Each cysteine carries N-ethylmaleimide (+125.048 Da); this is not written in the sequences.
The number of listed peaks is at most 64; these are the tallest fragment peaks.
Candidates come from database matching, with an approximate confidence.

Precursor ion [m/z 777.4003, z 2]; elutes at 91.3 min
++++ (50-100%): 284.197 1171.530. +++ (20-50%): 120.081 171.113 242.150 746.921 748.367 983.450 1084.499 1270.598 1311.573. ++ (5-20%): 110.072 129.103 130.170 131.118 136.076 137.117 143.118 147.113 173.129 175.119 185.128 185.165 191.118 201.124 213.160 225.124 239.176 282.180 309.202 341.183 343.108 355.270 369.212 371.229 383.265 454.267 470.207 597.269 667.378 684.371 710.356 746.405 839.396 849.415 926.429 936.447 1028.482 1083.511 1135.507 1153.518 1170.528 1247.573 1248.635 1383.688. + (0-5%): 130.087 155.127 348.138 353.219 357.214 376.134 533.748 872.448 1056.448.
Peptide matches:
1. VAIVSTGSELCSPR[Label:13C(6)15N(4)] [99%]
Mods: a heavy SILAC label on R14
Chemical formula: C59[13C]6H110N14[15N]4O23S
Calculated monoisotopic mass: 1552.7795 Da
Intensity explained: 54%
Cleavages seen: 12 of 13
Order not fixed by the main ion series: V1-A2
Peak identities: 143.118 a2 | 171.113 b2 | 185.128 y1 | 185.165 internal IV-28 | 213.160 internal IV | 282.180 y2 | 284.197 b3 | 355.270 a4 | 369.212 y3 | 371.229 internal AIVS | 383.265 b4 | 533.748 y9-18^2+ | 597.269 y4 | 710.356 y5 | 839.396 y6 | 926.429 y7 | 983.450 y8 | 1084.499 y9 | 1153.518 y10-18 | 1171.530 y10 | 1270.598 y11 | 1383.688 y12

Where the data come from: Sample: Drosophila melanogaster. Recorded for this sample: strain: S2R+; material: cells; silac mix: Hakai knockdown (heavy) vs lacZ control knockdown (light), forward. Peptides were generated by digestion with trypsin. Instrument: Q Exactive Plus, HCD.